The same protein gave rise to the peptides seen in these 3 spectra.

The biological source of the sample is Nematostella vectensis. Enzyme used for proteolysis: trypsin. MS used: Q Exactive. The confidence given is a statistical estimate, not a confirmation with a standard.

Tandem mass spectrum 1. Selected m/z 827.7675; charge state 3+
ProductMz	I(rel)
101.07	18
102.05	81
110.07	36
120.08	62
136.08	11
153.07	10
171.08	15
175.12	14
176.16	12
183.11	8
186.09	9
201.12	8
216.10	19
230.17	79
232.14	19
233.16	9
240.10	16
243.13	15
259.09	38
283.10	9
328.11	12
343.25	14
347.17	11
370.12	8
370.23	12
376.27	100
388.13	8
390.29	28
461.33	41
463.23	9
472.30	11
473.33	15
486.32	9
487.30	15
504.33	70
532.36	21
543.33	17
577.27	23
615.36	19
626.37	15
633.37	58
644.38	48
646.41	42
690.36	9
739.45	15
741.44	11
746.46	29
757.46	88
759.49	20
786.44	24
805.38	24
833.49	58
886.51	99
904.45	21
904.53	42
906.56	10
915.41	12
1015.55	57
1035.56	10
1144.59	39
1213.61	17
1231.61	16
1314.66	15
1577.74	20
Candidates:
- (+229.16)-LEATIEEESTNMASLEQK(+229.16) - high
Matched peaks:
101.07 Q immonium
102.05 E immonium
183.11 int(SL-H2O)
201.12 int(SL)
216.10 int(TN)
230.17 intact tag
243.13 int(IE)
259.09 int(EE)
343.25 b1+
370.12 int(EEE-H2O)
376.27 y1+
388.13 int(EEE)
472.30 b2+
486.32 y2-H2O+
487.30 y2-NH3+
504.33 y2+
543.33 b3+
615.36 y3-H2O+
626.37 b4-H2O+
633.37 y3+
644.38 b4+
739.45 b5-H2O+
746.46 y4+
757.46 b5+
833.49 y5+
886.51 b6+
904.53 y6+
1015.55 b7+
1035.56 y7+
1144.59 b8+
1213.61 b9-H2O+
1231.61 b9+
1314.66 b10-H2O+
1577.74 b12+

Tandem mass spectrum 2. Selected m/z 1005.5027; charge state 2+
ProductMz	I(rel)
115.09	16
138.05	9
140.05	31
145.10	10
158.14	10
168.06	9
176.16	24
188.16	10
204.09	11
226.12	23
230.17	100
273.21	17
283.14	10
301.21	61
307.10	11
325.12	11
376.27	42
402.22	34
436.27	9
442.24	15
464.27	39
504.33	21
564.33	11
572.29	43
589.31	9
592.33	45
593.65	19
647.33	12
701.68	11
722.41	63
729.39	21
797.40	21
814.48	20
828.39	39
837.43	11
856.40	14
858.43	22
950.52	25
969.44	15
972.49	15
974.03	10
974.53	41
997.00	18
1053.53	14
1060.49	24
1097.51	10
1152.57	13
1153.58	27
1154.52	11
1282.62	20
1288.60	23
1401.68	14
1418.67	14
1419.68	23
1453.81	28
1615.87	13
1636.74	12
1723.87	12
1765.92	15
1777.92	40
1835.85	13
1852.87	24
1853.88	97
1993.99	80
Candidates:
- (+229.16)-AYQHESDLDSMQK(+229.16) - high
Matched peaks:
230.17 intact tag
273.21 a1+
301.21 b1+
376.27 y1+
436.27 a2+
464.27 b2+
504.33 y2+
564.33 a3+
592.33 b3+
722.41 y4+
729.39 b4+
837.43 y5+
858.43 b5+
950.52 y6+
1060.49 b7+
1152.57 y8+
1288.60 b9+
1418.67 y10+
1419.68 y10+ 13C

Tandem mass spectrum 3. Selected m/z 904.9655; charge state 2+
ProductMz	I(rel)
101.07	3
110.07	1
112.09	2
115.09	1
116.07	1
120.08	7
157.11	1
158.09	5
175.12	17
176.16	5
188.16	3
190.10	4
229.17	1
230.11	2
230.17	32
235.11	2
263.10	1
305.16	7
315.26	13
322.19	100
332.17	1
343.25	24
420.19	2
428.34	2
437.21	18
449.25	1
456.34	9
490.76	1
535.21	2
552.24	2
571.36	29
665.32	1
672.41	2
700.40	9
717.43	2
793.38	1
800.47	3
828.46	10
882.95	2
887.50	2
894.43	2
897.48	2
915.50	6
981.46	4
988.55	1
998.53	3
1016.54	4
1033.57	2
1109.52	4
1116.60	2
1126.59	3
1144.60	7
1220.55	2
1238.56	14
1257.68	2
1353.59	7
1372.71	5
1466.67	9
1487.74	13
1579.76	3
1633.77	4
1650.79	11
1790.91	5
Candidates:
- (+229.16)-LLDEQSTQIDDFR - high
Matched peaks:
101.07 Q immonium
112.09 R-NH3 immonium
120.08 F immonium
157.11 y1-H2O+
158.09 y1-NH3+
175.12 y1+
230.11 int(TQ)
230.17 intact tag
235.11 int(DF-CO)
263.10 int(DF)
305.16 y2-NH3+
315.26 a1+
322.19 y2+
343.25 b1+
420.19 y3-NH3+
428.34 a2+
437.21 y3+
456.34 b2+
535.21 y4-NH3+
552.24 y4+
571.36 b3+
665.32 y5+
672.41 a4+
700.40 b4+
793.38 y6+
800.47 a5+
828.46 b5+
887.50 a6+
894.43 y7+
897.48 b6-H2O+
915.50 b6+
981.46 y8+
988.55 a7+
998.53 b7-H2O+
1016.54 b7+
1109.52 y9+
1116.60 a8+
1126.59 b8-H2O+
1144.60 b8+
1220.55 y10-H2O+
1238.56 y10+
1257.68 b9+
1353.59 y11+
1372.71 b10+
1466.67 y12+
1487.74 b11+

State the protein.
Tropomyosin (NEMVEDRAFT_v1g109978, A7S9G3).

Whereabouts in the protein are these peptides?
AYQHESDLDSMQK (36-48), LEATIEEESTNMASLEQK (151-168), LLDEQSTQIDDFR (210-222).

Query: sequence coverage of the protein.
Of 244 residues, they cover 44 (18%).